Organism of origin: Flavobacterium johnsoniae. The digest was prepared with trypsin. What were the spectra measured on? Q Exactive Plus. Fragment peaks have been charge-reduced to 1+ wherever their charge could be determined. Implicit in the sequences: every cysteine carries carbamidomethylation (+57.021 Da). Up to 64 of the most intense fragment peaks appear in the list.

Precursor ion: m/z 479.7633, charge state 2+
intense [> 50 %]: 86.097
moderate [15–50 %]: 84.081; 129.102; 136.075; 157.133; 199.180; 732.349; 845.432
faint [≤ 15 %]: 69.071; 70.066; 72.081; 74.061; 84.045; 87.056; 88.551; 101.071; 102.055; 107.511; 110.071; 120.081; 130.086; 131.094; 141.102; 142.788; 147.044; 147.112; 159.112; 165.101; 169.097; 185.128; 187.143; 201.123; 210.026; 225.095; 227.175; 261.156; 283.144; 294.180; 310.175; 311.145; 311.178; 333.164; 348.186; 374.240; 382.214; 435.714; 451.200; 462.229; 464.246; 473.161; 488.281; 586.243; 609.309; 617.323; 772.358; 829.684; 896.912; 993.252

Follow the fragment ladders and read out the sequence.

The precursor appears at m/z 479.7633 with charge 2+; its neutral mass is 957.512 Da.

Series: y; read from: C-terminus; start: water plus a proton (19.018):
y1 147.112: +128.094 = K
y3 374.240: +227.128 = a mass that would fit A + R, or L/I + N, or Q + V
y4 488.281: +114.041 = N
y5 617.323: +129.042 = E
y6 732.349: +115.026 = D
y7 845.432: +113.083 = L/I
Going from the last y ion to the whole peptide (MH+): 113.09 = L/I

Together the steps give LLDEN[227.128 Da]K, with each open stretch written as its mass. Each L may be isoleucine.

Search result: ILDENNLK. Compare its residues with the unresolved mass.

227.128 = NL (calculated 227.127)
Whole peptide: calculated 957.513 Da, measured 957.512.

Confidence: 0.99
Labelled peaks:
- y1, 147.11
- y3, 374.24
- y4, 488.28
- y5, 617.32
- y6, 732.35
- y7, 845.43
- b2, 227.18
- y1-H2O, 129.10
- y1-NH3, 130.09
- a2, 199.18
- int DENN, 473.16
- immonium E-H2O, 84.05
- immonium K-NH3, 84.08
- immonium L/I, 86.10
- immonium N, 87.06
- immonium E, 102.06